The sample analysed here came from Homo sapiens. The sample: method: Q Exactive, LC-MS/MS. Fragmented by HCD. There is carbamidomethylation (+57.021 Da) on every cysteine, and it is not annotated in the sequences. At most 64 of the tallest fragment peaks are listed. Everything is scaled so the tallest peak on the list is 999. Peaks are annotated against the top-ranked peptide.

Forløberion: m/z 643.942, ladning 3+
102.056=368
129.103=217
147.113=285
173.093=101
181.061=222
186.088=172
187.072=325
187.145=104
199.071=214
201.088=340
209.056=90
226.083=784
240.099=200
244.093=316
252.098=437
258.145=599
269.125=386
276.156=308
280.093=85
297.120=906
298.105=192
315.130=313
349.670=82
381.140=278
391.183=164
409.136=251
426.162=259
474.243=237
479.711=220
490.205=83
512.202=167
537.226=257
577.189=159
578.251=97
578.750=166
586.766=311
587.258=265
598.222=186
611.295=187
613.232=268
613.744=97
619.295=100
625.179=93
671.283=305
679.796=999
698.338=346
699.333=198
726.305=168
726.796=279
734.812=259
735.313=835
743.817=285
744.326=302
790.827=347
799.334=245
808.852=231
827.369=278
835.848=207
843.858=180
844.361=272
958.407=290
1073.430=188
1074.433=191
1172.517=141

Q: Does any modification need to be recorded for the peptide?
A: None.

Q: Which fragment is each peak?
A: y4 at 474.24, y5 +H at 611.30, y6 +S at 698.34, y6^2 at 349.67, y7 +E at 827.37, y8 +M at 958.41, y8^2 at 479.71, y9 +D at 1073.43, y9^2 at 537.23, y10 +V at 1172.52, y10^2 at 586.77, y12^2 +GE at 679.80, y13^2 +Q at 743.82, y15^2 +AE at 843.86, b2 +EN at 244.09, b3 +A at 315.13, y2-H2O at 186.09, y2-NH3 at 187.07, y10-NH3^2 at 578.25, y12-NH3^2 at 671.28, y13-H2O^2 at 734.81, y13-NH3^2 at 735.31, y14-H2O^2 at 799.33, b2-H2O at 226.08, b3-H2O at 297.12, b3-NH3 at 298.11, b4-H2O at 426.16, a1 at 102.06, AE-CO internal at 173.09, AE internal at 201.09, y15^2 13C at 844.36, y9 13C at 1074.43

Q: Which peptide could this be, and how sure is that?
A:
#1 ENAEQGEVDMESHRNAN [99%]